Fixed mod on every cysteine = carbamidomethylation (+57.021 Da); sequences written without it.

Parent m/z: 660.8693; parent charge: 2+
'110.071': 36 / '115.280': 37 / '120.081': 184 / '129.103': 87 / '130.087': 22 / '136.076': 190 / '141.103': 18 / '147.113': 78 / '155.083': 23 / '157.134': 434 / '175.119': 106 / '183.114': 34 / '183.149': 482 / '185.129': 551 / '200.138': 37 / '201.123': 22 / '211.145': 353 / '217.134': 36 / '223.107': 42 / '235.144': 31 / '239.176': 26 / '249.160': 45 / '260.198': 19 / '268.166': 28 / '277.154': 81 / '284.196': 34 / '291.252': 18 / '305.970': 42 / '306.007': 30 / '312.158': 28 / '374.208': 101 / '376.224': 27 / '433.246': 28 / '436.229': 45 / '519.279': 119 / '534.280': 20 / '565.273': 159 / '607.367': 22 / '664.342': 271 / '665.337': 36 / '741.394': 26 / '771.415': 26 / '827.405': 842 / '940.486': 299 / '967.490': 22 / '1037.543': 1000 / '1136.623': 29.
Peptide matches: {"ALVPLYVENFR": "near certain, 99%"}
Mods: none
Calculated mass: 1319.7238 Da
Precursor error: +0.2 ppm
Intensity explained: 85%
Bonds covered: 8 of 10
Order not fixed by the main ion series: A1-L2, N9-F10
Peak identities: y1 +R = 175.12 | y3 +NF = 436.23 | y4 +E = 565.27 | y5 +V = 664.34 | y6 +Y = 827.41 | y7 +L = 940.49 | y8 +P = 1037.54 | y8++ = 519.28 | b2 +AL = 185.13 | b3 +V = 284.20 | a2 = 157.13 | int. PL-CO = 183.15 | int. PL = 211.15 | int. LY-CO = 249.16 | int. LY = 277.15 | int. PLY = 374.21 | int. LYV = 376.22 | Imm-F = 120.08 | Imm-Y = 136.08

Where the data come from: The sample was sourced from Clostridioides difficile 630. The sample: strain: 630; material: spores; extract: total spore proteins, urea 8 M. Digestion was done with trypsin. Mass spectrometer Q Exactive HF, fragmentation HCD.